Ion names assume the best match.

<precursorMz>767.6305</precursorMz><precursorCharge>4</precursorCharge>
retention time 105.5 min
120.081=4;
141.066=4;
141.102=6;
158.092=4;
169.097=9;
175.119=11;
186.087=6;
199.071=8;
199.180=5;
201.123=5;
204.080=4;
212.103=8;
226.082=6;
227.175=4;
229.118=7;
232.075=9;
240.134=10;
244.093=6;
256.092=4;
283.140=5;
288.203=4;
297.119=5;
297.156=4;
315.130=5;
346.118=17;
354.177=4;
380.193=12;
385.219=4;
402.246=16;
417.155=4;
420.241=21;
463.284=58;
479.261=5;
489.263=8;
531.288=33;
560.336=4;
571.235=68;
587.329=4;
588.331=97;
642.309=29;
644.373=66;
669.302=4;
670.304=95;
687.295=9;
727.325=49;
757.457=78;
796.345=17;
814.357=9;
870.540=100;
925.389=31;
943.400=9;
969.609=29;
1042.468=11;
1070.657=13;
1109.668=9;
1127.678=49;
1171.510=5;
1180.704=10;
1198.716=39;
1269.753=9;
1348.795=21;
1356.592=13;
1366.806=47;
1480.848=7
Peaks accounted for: y1 +R at 175.119 | y2 +L at 288.203 | y3 +N at 402.246 | y4 +E at 531.288 | y5 +L at 644.373 | y6 +L at 757.457 | y7 +I at 870.540 | y8 +V at 969.609 | y9 +T at 1070.657 | y10 +G at 1127.678 | y11 +A at 1198.716 | y12 +A at 1269.753 | y13 +P at 1366.806 | y14 +N at 1480.848 | b1 +[+304.2071]-D at 420.241 | b2 +C[+47.9847] at 571.235 | b3 +V at 670.304 | b4 +G at 727.325 | b5 +S at 814.357 | b6 +E at 943.400 | b7 +V at 1042.468 | b8 +E at 1171.510 | b10 +NA at 1356.592 | y1-17 at 158.092 | y3-17 at 385.219 | y10-18 at 1109.668 | y11-18 at 1180.704 | y13-18 at 1348.795 | b5-18 at 796.345 | b6-18 at 925.389 | a3 at 642.309 | internal PA-28 at 141.102 | internal PA at 169.097 | internal NA at 186.087 | internal IL-28 at 199.180 | internal TV at 201.123 | internal AC[+57.0215]-28 at 204.080 | internal NP at 212.103 | internal EN-18 at 226.082 | internal IL at 227.175 | internal EV at 229.118 | internal AC[+57.0215] at 232.075 | internal PAA at 240.134 | internal EN at 244.093 | internal ANP at 283.140 | internal ENA-18 at 297.119 | internal PAAG at 297.156 | internal ENA at 315.130 | internal NAC[+57.0215] at 346.118 | internal ANPA at 354.177 | internal NAC[+57.0215]A at 417.155
Peptide call: [+304.2071]-DC[+47.9847]VGSEVENAC[+57.0215]ANPAAGTVILLENLR
Match probability: 0.90
Formula: C120[13C]7H212N34[15N]2O47S2; Share of listed intensity explained: 82%; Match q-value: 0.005; Residues whose order the peaks leave open: N9-A10, C11-A12

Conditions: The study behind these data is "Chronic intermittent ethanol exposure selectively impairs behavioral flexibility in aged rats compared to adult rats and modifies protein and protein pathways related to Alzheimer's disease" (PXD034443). Sample source (organism): Rattus norvegicus. Experimental condition: material: hippocampus; time: aged (70 weeks old at start); tmt mix: ethanol gavage and water gavage rats; fraction: 16. The peptides result from digestion with trypsin. Instrument: Q Exactive HF.